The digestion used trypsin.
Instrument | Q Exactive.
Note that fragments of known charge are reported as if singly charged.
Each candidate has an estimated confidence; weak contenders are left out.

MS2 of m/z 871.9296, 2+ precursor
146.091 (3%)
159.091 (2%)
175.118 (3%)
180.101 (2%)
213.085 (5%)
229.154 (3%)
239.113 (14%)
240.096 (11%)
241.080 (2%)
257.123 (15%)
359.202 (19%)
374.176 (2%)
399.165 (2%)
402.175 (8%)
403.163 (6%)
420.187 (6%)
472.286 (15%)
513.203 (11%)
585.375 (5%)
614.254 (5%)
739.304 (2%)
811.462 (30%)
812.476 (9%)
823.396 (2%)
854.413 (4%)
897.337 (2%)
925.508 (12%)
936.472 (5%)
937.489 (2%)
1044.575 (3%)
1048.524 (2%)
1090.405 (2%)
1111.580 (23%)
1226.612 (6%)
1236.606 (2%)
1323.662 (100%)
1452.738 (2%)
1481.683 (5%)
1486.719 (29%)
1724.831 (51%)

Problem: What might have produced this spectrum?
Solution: QQYPDWNPEILPSR (99%)

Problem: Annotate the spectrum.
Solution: 1323.662 y11+; 811.462 y7+; 1486.719 y12+; 1111.580 y9+; 359.202 y3+; 257.123 b2+; 472.286 y4+; 239.113 b2-H2O+; 925.508 y8+; 513.203 internal PDWN; 240.096 b2-NH3+; 402.175 b3-H2O+; 1226.612 y10+; 403.163 b3-NH3+; 420.187 b3+; 213.085 internal PD; 585.375 y5+; 614.254 b5-H2O+; 175.118 y1+; 399.165 internal PDW; 739.304 internal PDWNPE; 159.091 immonium W

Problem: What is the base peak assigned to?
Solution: Ion: y11+. m/z: 1323.662. Corresponds to the last 11 residues (PDWNPEILPSR), charge 1+.